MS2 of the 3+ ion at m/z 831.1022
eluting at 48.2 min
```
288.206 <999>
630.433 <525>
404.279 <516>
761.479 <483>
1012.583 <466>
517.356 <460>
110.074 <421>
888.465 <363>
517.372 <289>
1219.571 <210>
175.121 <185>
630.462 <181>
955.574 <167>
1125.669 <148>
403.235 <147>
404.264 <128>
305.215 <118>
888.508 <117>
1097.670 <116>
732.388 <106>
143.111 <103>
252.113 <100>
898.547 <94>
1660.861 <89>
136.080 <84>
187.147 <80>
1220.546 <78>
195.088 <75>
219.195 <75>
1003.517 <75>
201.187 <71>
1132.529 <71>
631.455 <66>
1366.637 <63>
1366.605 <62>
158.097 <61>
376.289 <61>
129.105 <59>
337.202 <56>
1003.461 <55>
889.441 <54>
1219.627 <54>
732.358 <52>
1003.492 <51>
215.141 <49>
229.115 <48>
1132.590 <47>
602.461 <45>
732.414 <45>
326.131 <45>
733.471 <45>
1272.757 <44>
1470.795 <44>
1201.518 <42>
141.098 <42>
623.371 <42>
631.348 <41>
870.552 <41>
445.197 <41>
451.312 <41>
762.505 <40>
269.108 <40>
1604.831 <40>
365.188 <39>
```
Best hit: (itraq8)-VLIMHGGLFSEDGVTLDDIR
Estimated probability: 0.99
Mass error: -9.9 ppm | Explained intensity: 60% | Bond coverage: 18 of 19 | Source protein: Serine/threonine-protein phosphatase (PPP5C, A0ABI8A694) | Position in protein: 422-441 | Measured neutral mass: 2490.285 Da | Residues the ladder does not order: L16-D17
Peaks accounted for:
y1: 175.12
y2: 288.21
y3: 403.24
y5: 631.35
y6: 732.39
y8: 888.47
y9: 1003.52
y10: 1132.53
y11: 1219.57
y12: 1366.64
b1: 404.28
b2: 517.37
b3: 630.46
b4: 761.48
b5: 898.55
b6: 955.57
b7: 1012.58
b8: 1125.67
b9: 1272.76
b13: 1660.86
b11-H2O: 1470.80
a1: 376.29
a3: 602.46
a5: 870.55
internal HG: 195.09
internal TL: 215.14
internal MH: 269.11
whole tag: 305.22

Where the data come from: Source organism: Felis catus. Recorded for this sample: time: 7 days post-infection. Protein cleavage by trypsin. Which instrument? TripleTOF 5600.